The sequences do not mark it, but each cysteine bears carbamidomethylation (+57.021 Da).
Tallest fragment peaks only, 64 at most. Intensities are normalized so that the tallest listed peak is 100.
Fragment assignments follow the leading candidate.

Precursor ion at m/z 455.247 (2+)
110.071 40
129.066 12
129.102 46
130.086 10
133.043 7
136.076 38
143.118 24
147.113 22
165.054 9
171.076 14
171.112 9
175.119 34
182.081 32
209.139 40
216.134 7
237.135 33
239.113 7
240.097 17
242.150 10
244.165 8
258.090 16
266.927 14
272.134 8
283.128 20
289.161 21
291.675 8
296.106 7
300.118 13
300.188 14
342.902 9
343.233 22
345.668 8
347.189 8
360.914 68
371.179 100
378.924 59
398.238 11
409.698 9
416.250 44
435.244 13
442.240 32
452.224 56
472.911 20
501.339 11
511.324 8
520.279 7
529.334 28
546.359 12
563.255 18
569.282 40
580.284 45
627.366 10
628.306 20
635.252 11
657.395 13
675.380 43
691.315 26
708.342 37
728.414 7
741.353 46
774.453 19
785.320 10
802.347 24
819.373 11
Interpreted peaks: no ion series assigned
Call: no reliable match
Observed mass: 908.479 Da

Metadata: Species of origin: Homo sapiens. Glomeruli were laser-microdissected from formalin-fixed kidney allograft biopsies to characterise the glomerular proteome of active and chronic active antibody-mediated rejection compared with stable graft controls. Each biopsy was analysed in duplicate by label-free proteomics. Sample conditions: material: laser-microdissected glomeruli from FFPE kidney allograft biopsy. Digestion: trypsin. Mass spectrometer: Orbitrap Fusion Lumos.